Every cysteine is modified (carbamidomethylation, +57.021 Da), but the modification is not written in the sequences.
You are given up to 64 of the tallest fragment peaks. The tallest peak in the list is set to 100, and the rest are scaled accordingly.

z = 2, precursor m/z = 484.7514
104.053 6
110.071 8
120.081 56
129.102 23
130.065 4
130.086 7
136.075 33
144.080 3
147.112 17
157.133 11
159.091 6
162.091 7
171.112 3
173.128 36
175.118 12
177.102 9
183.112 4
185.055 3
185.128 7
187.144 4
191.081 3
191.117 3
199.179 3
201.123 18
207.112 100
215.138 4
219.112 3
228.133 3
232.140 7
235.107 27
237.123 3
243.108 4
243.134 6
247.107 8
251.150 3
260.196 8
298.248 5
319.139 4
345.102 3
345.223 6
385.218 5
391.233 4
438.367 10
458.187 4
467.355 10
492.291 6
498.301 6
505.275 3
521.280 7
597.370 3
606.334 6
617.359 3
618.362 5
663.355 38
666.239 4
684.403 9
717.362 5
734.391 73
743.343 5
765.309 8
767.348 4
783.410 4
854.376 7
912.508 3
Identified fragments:
120.081: imm(F)
171.112: internal-LG
175.118: y1
191.117: internal-FA-CO
207.112: a2
219.112: internal-FA
232.140: y2
235.107: b2
243.108: internal-AGN
319.139: internal-GNF
345.223: y3
492.291: y4
606.334: y5
663.355: y6
717.362: y7-NH3
734.391: y7
Assignment: SFAGNFLGR (99%)
Modifications: none | Chemical formula: C44H65N13O12 | Monoisotopic mass: 967.4876 Da | Intensity explained: 50% | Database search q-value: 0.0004 | Measured neutral mass: 967.488 Da | Order not shown by the fragments: S1-F2

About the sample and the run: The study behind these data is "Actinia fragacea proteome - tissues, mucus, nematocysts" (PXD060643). The sample is from Actinia fragacea. Recorded for this sample: material: nematocysts; extract: SDT buffer protein extract, trypsin digest. Enzymatic digestion was performed using trypsin. The instrument used was Q Exactive HF.